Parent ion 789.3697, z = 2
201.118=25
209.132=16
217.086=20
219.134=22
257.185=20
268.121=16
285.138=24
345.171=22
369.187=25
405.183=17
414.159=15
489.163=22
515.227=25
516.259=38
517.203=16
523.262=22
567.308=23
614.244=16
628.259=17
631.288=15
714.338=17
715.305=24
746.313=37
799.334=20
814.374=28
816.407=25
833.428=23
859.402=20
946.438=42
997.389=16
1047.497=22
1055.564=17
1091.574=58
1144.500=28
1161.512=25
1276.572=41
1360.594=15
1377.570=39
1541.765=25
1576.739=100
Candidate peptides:
  VTTDNTSLDDFHVN 0.99
Formula: C66H100N18O27 | Backbone bonds with an ion: 10 of 13 | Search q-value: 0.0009 | Residues the ladder does not order: V1-T2, H12-N14
Matched peaks: [(946.438, "y8"), (1276.572, "y11"), (1377.570, "y12"), (516.259, "y4"), (746.313, "y6"), (1144.500, "y10-NH3"), (814.374, "b8-H2O"), (1161.512, "y10"), (201.118, "b2"), (369.187, "y3"), (515.227, "y9-H2O^2"), (285.138, "internal FH"), (1047.497, "y9"), (859.402, "y7"), (217.086, "internal TD"), (714.338, "b13-H2O^2"), (614.244, "y5-NH3"), (631.288, "y5"), (1360.594, "y12-NH3")]

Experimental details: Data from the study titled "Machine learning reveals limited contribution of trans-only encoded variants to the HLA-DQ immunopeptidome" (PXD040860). Sample organism: Homo sapiens. Sample details: run type: fraction series; strain: IHW09063; material: HLA-homozygous B lymphoblastoid cells; medium: RPMI with 15% fetal bovine serum and sodium pyruvate; extract: HLA-DQ-bound peptides (SPVL3 antibody affinity eluate); fraction: RP-HPLC fraction 20. The samples were not digested with a protease. Instrument used: TripleTOF 5600.